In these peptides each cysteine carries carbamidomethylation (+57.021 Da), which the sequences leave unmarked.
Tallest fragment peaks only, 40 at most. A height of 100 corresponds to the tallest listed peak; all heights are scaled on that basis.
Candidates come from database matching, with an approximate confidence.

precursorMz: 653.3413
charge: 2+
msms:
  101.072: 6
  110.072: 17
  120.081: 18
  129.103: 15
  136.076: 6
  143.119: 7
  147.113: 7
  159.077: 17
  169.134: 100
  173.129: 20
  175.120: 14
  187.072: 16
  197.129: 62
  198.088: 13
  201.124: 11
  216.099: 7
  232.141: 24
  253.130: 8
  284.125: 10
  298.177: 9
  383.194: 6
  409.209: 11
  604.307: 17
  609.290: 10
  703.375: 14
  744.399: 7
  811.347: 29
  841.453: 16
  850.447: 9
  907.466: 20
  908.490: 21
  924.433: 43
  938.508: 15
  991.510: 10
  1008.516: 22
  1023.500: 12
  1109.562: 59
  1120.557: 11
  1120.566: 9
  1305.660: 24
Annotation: y(1) (175.120), y(2) (232.141), y(6) (604.307), y(7) (703.375), y(8) (850.447), y(9) (907.466), y(10) (1008.516), y(11) (1109.562), b(2) (197.129), b(3) (298.177), a(2) (169.134), internal-TG (159.077), internal-VT-CO (173.129), internal-VT (201.124), imm. F (120.081)
Candidates, best first: {"PVTTGFVSGLDGR": 0.90}
Modified residues: none | Cleavages seen: 8 of 12

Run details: The sample analysed here came from Streptomyces rimosus subsp. rimosus. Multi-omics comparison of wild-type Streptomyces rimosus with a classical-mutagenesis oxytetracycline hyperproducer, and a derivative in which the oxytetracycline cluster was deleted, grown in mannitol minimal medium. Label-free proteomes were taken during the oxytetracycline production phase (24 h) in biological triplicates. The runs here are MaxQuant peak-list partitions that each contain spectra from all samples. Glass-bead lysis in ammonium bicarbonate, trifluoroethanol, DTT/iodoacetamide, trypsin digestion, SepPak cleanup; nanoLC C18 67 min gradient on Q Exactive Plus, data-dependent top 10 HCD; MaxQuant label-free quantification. The sample: material: cells. Digested with trypsin. Fragments with a clear isotope pattern were recalculated as singly charged ions.